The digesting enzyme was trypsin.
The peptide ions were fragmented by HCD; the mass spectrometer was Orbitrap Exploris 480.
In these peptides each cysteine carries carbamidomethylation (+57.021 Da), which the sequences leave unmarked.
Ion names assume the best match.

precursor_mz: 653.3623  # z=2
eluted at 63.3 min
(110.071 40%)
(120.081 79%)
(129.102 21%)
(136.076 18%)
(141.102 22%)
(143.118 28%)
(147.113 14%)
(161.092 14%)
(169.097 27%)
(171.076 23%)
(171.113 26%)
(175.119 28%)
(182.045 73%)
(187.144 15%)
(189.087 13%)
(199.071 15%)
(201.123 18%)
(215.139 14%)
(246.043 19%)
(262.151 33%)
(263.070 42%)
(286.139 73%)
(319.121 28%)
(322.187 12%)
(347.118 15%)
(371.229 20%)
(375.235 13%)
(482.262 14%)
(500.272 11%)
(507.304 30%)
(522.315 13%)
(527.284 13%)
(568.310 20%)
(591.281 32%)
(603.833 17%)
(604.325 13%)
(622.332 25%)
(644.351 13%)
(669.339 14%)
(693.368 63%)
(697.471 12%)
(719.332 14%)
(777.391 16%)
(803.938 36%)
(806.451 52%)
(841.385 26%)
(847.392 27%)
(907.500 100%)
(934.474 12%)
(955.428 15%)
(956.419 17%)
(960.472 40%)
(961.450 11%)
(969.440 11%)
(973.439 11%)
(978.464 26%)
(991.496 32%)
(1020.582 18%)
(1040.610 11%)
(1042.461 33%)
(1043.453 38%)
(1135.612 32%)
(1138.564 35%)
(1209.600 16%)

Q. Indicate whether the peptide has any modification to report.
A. No, none to report.

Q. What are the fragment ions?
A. y1 +K = 147.113, y4 +FGR = 507.304, y5 +D = 622.332, y6 +A = 693.368, y7 +L = 806.451, y8 +T = 907.500, y9 +I = 1020.582, y10 +D = 1135.612, y10++ = 568.310, y11++ +A = 603.833, b2 +VA = 171.113, b3 +D = 286.139, b5 +IT = 500.272, y1-H2O = 129.102, y5-H2O = 604.325, b5-H2O = 482.262, a2 = 143.118, precursor-H2O++ = 644.351, immonium F = 120.081

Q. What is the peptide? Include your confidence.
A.
  VADITLADFGRK	secure
Further peaks fit a co-eluting peptide: DM(+15.99)SNGDM(+15.99)FLSR, charge 2, m/z 652.77; its peaks: y1 = 175.119, y2 = 262.151, b2 = 263.070, y3 = 375.235, y5 = 669.339, y7 = 841.385, y8 = 955.428, y9 = 1042.461